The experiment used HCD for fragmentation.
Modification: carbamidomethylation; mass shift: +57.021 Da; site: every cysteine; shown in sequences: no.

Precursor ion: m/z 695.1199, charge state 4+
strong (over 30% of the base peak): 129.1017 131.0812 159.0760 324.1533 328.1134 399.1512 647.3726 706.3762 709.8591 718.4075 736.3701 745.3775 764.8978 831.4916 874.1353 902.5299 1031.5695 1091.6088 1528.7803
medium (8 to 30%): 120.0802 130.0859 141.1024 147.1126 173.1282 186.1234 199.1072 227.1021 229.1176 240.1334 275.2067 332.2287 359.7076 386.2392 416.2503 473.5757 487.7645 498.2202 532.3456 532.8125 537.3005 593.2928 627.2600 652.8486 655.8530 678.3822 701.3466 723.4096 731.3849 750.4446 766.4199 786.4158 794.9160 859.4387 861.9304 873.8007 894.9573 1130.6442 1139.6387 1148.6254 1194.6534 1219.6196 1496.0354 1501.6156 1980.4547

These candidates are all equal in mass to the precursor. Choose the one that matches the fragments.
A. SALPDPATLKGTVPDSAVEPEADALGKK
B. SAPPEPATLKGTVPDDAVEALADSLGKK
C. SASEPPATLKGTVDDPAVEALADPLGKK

Answer B: SAPPEPATLKGTVPDDAVEALADSLGKK. How many b and y ions does each candidate match? 5 for A, 18 for B and 5 for C.

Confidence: very strong
Marked peaks:
m/z 129.1017: y1-H2O
m/z 130.0859: y1-NH3
m/z 131.0812: a2
m/z 147.1126: y1
m/z 159.0760: b2
m/z 186.1234: int. KG
m/z 199.1072: int. PE-CO
m/z 227.1021: int. PE
m/z 229.1176: int. VE
m/z 275.2067: y2
m/z 324.1533: int. PPE
m/z 328.1134: int. PDD
m/z 332.2287: y3
m/z 359.7076: y7++
m/z 386.2392: int. KGTV
m/z 399.1512: int. PDDA
m/z 416.2503: y8++
m/z 487.7645: b10-H2O++
m/z 498.2202: int. PDDAV
m/z 532.3456: y5
m/z 593.2928: int. PPEPAT
m/z 627.2600: int. PDDAVE
m/z 647.3726: y6
m/z 718.4075: y7
m/z 731.3849: b15++
m/z 764.8978: y15++
m/z 831.4916: y8
m/z 873.8007: y26+++
m/z 874.1353: y26+++ isotope
m/z 902.5299: y9
m/z 1031.5695: y10
m/z 1130.6442: y11
m/z 1148.6254: y23++
m/z 1528.7803: y15